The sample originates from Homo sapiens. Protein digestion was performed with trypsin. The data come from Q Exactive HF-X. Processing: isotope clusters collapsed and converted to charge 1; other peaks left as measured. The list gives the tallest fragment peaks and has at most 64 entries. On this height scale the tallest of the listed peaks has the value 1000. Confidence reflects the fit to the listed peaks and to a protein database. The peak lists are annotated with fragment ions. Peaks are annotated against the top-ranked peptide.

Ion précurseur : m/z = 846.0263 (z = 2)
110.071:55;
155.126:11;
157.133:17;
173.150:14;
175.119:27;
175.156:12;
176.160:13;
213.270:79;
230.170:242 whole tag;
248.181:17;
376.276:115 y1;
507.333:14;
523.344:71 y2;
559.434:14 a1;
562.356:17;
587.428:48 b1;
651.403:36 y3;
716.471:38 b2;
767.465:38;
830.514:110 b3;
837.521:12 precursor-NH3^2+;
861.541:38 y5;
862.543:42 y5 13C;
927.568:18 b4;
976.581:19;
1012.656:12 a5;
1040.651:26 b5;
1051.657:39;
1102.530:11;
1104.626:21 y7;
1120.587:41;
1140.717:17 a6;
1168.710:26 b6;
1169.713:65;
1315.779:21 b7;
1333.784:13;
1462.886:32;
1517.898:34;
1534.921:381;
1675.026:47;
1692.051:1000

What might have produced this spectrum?
(tmt)-K(tmt)ENPLQFK(tmt) (99%)

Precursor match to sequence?
Against the calculated m/z of 846.0266, the error is -0.3 ppm.